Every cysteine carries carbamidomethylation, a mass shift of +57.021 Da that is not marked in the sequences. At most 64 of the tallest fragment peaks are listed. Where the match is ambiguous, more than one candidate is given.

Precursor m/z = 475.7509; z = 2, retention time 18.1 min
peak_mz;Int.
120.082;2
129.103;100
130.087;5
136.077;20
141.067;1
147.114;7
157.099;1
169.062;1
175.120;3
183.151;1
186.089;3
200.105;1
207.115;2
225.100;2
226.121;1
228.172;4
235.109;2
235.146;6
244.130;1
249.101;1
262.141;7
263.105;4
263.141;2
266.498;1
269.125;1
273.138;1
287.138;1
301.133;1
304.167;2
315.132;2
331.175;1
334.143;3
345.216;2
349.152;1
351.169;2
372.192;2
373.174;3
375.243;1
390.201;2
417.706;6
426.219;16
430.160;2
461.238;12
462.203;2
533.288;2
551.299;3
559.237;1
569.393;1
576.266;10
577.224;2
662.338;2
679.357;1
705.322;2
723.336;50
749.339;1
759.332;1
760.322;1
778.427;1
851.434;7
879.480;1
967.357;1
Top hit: VKFDAQDK, high, 99%
Chemical formula: C42H67N11O14; Calculated mass: 949.4869 Da; Precursor mass error: +0.4 ppm; Cleavages seen: 7 of 7; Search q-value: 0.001; Taxon: Trichoplusia ni; Stretches of unproven order: none
What each peak is:
120.082  imm. F
129.103  y1-H2O
130.087  y1-NH3
147.114  y1
200.105  AQ internal
228.172  b2
235.109  FD-CO internal
244.130  y2-H2O
262.141  y2
263.105  FD internal
315.132  DAQ internal
334.143  FDA internal
372.192  y3-H2O
373.174  y3-NH3
375.243  b3
390.201  y3
417.706  y7-NH3²⁺
426.219  y7²⁺
430.160  DAQD internal
461.238  y4
462.203  FDAQ internal
559.237  y5-NH3
576.266  y5
705.322  y6-H2O
723.336  y6
851.434  y7

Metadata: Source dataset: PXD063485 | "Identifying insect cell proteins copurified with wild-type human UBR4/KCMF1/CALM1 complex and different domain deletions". The sample was prepared from Trichoplusia ni. Conditions of this sample: strain: High Five cells; material: purified recombinant human UBR4/KCMF1/CALM1 complex with copurified insect proteins; extract: HisTrap affinity and size-exclusion purification. The sample was digested using trypsin. Mass spectrometer Orbitrap Exploris 480, fragmentation HCD.